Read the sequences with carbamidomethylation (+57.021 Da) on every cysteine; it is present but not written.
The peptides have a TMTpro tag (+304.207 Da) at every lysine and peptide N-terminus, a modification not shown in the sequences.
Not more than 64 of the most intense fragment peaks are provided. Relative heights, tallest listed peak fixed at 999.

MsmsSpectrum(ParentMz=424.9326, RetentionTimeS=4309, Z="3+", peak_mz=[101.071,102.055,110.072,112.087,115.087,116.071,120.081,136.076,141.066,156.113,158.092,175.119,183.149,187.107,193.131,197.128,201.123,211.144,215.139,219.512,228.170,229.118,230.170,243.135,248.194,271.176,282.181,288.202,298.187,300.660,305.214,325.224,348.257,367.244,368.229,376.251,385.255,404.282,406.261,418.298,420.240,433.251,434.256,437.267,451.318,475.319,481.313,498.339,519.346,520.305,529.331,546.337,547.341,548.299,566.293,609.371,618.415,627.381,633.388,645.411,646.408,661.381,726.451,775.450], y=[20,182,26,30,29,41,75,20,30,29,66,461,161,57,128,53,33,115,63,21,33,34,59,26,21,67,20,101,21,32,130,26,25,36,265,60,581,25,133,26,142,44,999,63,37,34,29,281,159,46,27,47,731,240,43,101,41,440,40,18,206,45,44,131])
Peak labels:
175.119: y1
288.202: y2
385.255: y3
193.131: y3^2
498.339: y4
627.381: y5
726.451: y6
434.256: b1
547.341: b2
646.408: b3
775.450: b4
158.092: y1-NH3
271.176: y2-NH3
367.244: y3-H2O
368.229: y3-NH3
481.313: y4-NH3
609.371: y5-H2O
529.331: b2-H2O
406.261: a1
519.346: a2
618.415: a3
183.149: LP-CO internal
201.123: VE-CO internal
211.144: LP internal
215.139: EL-CO internal
229.118: VE internal
243.135: EL internal
102.055: imm(E)
112.087: imm(R-NH3)
305.214: cleaved tag
Ranked matches:
#1 ELVELPLR, probability 0.99
Chemical formula: C52[13C]7H102N12[15N]2O16
Calculated monoisotopic mass: 1271.7774 Da
Error: -1.1 ppm
Matched intensity: 79%
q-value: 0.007

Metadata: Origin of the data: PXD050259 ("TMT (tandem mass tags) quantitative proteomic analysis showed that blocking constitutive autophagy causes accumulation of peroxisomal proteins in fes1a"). Sample organism: Arabidopsis thaliana. Recorded for this sample: material: seedlings; medium: MS solid medium. The proteins underwent trypsin digestion. Fragmentation by HCD; spectra measured on Q Exactive HF.